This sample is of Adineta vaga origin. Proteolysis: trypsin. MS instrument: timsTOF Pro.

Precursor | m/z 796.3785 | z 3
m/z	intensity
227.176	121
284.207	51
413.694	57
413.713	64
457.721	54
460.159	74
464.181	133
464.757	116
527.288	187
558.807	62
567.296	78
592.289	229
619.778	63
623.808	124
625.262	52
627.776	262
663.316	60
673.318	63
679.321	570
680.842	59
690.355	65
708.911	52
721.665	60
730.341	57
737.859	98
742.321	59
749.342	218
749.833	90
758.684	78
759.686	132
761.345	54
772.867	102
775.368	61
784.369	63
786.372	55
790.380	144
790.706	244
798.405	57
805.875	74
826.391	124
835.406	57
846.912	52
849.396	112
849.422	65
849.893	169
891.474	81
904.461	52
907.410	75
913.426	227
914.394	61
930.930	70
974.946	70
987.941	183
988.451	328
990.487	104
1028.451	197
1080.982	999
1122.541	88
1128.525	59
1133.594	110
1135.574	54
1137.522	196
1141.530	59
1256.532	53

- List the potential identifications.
  ILGENYSLKDPEDSFSC(+57.02)TVGR [99%]

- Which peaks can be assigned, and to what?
  227.176	b2
413.694	y7^2
464.181	GENY internal
527.288	b5
567.296	b10^2
592.289	y5
627.776	y11^2
673.318	b6-17
679.321	y6
690.355	b6
737.859	b13^2
749.342	y13^2
758.684	y20^3
772.867	b14-17^2
790.380	precursor-18^3
790.706	precursor-17^3
805.875	y14^2
826.391	y7
849.396	y15^2
849.893	y15^2+i
913.426	y8
930.930	y16^2
987.941	y17^2
1028.451	y9
1080.982	y19^2
1128.525	y20-18^2
1133.594	b10
1137.522	y20^2